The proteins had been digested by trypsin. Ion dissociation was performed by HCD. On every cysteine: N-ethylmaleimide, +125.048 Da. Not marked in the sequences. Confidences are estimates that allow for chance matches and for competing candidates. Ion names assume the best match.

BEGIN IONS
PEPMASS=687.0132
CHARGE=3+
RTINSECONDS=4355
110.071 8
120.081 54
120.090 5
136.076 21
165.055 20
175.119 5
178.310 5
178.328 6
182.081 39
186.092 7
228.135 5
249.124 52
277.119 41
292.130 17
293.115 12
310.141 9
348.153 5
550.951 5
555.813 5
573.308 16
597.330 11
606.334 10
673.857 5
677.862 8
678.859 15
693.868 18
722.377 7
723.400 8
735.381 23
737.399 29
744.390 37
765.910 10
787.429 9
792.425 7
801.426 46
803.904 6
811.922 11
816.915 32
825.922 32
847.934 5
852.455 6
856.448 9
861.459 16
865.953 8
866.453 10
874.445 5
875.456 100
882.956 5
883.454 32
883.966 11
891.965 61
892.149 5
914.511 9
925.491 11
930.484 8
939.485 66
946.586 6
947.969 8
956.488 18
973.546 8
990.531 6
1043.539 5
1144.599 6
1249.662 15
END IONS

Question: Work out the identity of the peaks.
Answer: 182.081 is y1 +Y | 310.141 is y2 +Q | 856.448 is y14²⁺ | 891.965 is y15²⁺ +A | 956.488 is y16²⁺ +E | 277.119 is b2 +FE | 348.153 is b3 +A | 1249.662 is b11 | 693.868 is b12²⁺ +H | 744.390 is b13²⁺ +T | 825.922 is b14²⁺ +Y | 875.456 is b15²⁺ +V | 939.485 is b16²⁺ +Q | 292.130 is y2-H2O | 293.115 is y2-NH3 | 847.934 is y14-NH3²⁺ | 882.956 is y15-H2O²⁺ | 883.454 is y15-NH3²⁺ | 947.969 is y16-NH3²⁺ | 735.381 is b13-H2O²⁺ | 816.915 is b14-H2O²⁺ | 866.453 is b15-H2O²⁺ | 930.484 is b16-H2O²⁺ | 249.124 is a2 | 228.135 is int(VQ) | 110.071 is imm(H) | 120.081 is imm(F) | 136.076 is imm(Y)

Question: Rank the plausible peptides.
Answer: FEASSRPLTLFHTYVQY
Est. probability: 99%
Other possibilities: nothing close

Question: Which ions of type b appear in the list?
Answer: b2, b3, b11, b12, b13, b14, b15 and b16.

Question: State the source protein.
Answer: Signal recognition particle subunit SRP68 (Rt10032_c11g4476, A0A511KJC6, Rhodotorula toruloides), residues 353 to 369 (other genes whose proteins hold it: 2).